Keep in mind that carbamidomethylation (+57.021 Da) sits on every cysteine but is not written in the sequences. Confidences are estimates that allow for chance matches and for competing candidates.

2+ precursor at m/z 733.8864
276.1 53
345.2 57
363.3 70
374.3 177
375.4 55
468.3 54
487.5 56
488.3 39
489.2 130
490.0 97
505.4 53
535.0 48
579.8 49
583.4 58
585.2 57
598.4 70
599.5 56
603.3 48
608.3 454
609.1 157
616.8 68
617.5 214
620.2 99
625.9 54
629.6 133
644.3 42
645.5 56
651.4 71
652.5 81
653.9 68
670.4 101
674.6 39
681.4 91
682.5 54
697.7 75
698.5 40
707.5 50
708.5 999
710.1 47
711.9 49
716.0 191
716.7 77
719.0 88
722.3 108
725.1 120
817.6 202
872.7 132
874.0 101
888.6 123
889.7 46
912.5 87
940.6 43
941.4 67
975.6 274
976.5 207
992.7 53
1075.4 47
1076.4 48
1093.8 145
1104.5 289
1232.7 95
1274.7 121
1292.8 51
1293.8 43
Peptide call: SFQESASIKDAKR
How sure: confident, 99%
PTMs: none; Monoisotopic mass: 1465.7525 Da; Explained intensity: 43%; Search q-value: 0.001; Observed mass: 1465.758 Da; Stretches of unproven order: S1-F2, S7-I8, A11-K12
Fragment ions:
y3+ 374.3
y4+ 489.2
y5+ 617.5
y7+ 817.6
y8+ 888.6
y9+ 975.6
y10+ 1104.5
y11+ 1232.7
b3+ 363.3
b10+ 1093.8
b12+ 1292.8
y11-H2O++ 608.3
y12-H2O++ 681.4
b3-H2O+ 345.2
b10-NH3+ 1076.4
b12-H2O+ 1274.7
prec-H2O++ 725.1
y3+ isotope 375.4
y8+ isotope 889.7
y9+ isotope 976.5
b12+ isotope 1293.8

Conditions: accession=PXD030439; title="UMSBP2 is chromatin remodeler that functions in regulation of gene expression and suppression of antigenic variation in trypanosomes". The sample originates from Trypanosoma brucei. Experimental condition: material: cell lysate; treatment: affinity pull-down with TbUMSBP2 bait; extract: high-salt eluate, SDS-PAGE gel band, tryptic digest. Protein cleavage by trypsin. Mass spectrometer: LTQ Orbitrap. Fragmentation method: CID. Fragment m/z values are accurate only to about 0.5.